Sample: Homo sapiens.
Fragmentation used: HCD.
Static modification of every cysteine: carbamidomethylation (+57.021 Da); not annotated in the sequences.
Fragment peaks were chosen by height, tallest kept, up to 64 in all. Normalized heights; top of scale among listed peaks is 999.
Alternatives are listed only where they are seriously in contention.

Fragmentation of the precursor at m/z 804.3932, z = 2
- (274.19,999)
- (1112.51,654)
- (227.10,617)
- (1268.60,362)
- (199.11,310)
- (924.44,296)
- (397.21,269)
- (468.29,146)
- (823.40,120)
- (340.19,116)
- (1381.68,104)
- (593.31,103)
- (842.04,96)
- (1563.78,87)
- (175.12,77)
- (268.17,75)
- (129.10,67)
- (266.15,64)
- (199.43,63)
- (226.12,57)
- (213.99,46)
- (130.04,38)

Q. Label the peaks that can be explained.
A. y2 274.19; y10 1112.51; b2 227.10; y12 1268.60; a2 199.11; y8 924.44; b4 397.21; y7 823.40; b3 340.19; y13 1381.68; y5 593.31; y1 175.12

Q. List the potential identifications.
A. PELGVGMTTEGFDVR, 99%